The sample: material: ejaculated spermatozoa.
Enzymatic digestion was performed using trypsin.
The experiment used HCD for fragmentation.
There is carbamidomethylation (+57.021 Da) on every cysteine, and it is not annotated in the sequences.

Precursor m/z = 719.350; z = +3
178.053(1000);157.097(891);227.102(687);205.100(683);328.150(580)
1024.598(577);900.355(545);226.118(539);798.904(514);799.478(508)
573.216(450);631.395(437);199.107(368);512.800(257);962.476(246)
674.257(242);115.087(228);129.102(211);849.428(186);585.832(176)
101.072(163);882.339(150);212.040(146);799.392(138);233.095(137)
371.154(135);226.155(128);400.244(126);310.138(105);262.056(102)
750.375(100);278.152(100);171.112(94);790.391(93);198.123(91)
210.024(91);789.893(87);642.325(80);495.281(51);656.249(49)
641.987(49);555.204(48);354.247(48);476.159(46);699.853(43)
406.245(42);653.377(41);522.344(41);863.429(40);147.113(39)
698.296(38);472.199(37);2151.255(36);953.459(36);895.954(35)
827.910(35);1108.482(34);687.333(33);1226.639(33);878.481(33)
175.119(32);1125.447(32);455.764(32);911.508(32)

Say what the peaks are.
147.113 [y1 +K] | 278.152 [y2 +M] | 406.245 [y3 +K] | 631.395 [y5 +PK] | 799.478 [y7 +PA] | 400.244 [y7++] | 1024.598 [y9 +PQ] | 512.800 [y9++] | 1226.639 [y11 +SD] | 699.853 [y13++ +GD] | 750.375 [y14++ +T] | 798.904 [y15++ +P] | 849.428 [y16++ +T] | 962.476 [y18++ +PE] | 641.987 [y18+++] | 233.095 [b2 +TM] | 129.102 [y1-H2O] | 455.764 [y8-NH3++] | 789.893 [y15-H2O++] | 790.391 [y15-NH3++] | 953.459 [y18-H2O++] | 205.100 [a2] | 310.138 [int PET-H2O] | 328.150 [int PET] | 354.247 [int PKK] | 371.154 [int PTGD] | 573.216 [int PTGDSD] | 653.377 [int PAPKKM] | 101.072 [imm Q] | 642.325 [y18+++ iso1]

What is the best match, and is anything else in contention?
TMPETPTGDSDPQPAPKKMK (99%)